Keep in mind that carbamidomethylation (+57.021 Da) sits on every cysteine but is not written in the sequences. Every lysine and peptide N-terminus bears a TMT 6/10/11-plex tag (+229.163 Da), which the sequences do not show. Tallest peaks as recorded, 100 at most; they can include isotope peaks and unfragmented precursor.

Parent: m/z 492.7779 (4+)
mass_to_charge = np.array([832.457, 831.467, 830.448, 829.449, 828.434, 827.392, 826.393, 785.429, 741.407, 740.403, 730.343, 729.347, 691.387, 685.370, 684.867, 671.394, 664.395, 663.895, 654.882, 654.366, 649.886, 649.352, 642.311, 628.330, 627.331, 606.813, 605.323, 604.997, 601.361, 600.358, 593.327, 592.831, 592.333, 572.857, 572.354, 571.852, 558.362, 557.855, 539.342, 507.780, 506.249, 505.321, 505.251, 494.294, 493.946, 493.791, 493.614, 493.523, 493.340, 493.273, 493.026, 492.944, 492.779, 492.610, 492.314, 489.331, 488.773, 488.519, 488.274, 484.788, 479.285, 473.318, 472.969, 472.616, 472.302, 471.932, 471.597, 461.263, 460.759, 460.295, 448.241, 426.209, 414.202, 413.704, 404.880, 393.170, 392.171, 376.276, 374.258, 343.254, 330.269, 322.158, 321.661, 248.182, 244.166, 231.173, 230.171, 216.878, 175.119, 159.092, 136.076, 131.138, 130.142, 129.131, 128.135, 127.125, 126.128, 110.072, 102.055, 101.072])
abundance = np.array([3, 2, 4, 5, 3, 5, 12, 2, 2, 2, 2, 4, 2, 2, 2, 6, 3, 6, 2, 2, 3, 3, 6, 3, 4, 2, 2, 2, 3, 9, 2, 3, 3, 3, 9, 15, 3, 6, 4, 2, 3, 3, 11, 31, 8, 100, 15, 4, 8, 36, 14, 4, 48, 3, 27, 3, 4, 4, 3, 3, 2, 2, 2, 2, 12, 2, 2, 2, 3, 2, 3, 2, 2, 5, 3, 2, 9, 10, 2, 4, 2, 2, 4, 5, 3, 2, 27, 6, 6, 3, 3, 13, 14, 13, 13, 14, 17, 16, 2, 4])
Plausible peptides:
#1 LEQANKPSHLCGR	0.99
Mass error: +2.5 ppm
Cleavages seen: 11 of 12
Precursor neutral mass: 1967.082 Da
Order taken from the database: C11-G12
Identified fragments:
101.072 imm. Q
102.055 imm. E
110.072 imm. H
126.128 tag reporter
127.125 tag reporter
128.135 tag reporter
129.131 tag reporter
130.142 tag reporter
131.138 tag reporter
175.119 y1
230.171 cleaved tag
231.173 cleaved tag iso1
321.661 y5++
343.254 b1
392.171 y3
393.170 y3 iso1
413.704 y7++
414.202 y7++ iso1
472.302 b2
488.274 precursor-H2O++++
488.519 precursor-NH3++++
488.773 precursor-NH3++++ iso1
492.779 precursor++++
493.026 precursor++++ iso1
505.251 y4
571.852 b6++
572.354 b6++ iso1
572.857 b6++ iso2
592.333 y8++
592.831 y8++ iso1
600.358 b3
601.361 b3 iso1
642.311 y5
649.352 y9++
654.366 b4-NH3
654.882 b8-H2O++
663.895 b8++
664.395 b8++ iso1
671.394 b4
684.867 y10++
685.370 y10++ iso1
729.347 y6
785.429 b5
826.393 y7
827.392 y7 iso1

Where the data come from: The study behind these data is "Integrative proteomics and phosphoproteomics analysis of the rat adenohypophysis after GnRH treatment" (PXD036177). In terms of species, the sample is from Rattus norvegicus. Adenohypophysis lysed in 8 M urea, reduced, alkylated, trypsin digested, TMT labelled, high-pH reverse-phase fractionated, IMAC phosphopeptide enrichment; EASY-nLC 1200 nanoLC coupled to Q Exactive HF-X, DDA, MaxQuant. The sample: material: adenohypophysis; multiplexed conditions: negative control and GnRH (gonadorelin) treated. The peptides result from digestion with trypsin. Fragmentation = HCD.